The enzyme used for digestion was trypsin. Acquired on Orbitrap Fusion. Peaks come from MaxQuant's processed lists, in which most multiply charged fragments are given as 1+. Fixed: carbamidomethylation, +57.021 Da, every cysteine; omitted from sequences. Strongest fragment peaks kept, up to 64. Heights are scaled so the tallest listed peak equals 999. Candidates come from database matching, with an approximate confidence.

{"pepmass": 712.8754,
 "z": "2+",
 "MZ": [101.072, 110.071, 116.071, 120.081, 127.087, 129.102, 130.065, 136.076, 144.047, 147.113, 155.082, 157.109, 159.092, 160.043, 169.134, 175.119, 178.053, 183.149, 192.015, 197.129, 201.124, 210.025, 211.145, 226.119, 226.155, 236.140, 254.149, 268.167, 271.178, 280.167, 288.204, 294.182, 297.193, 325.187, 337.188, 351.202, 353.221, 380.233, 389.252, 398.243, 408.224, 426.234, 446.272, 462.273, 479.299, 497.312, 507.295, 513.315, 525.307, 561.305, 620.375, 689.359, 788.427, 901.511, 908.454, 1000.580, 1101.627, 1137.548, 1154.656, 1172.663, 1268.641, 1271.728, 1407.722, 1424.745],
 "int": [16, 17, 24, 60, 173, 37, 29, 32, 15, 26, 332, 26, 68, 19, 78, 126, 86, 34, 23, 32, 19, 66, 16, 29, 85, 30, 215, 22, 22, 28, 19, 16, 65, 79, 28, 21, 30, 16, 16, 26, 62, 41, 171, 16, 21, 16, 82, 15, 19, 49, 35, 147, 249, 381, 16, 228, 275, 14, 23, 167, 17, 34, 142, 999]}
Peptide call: RFEAYGWQVIR
P(correct): 90%
Molecular formula: C67H97N19O16 | Calculated monoisotopic mass: 1423.7361 Da | Residues the ladder does not order: F2-V9
Labelled peaks:
m/z 101.072: Imm-Q
m/z 120.081: Imm-F
m/z 136.076: Imm-Y
m/z 157.109: y1-H2O
m/z 159.092: Imm-W
m/z 175.119: y1
m/z 271.178: y2-NH3
m/z 288.204: y2
m/z 1137.548: b9
m/z 1268.641: y10
m/z 1424.745: parent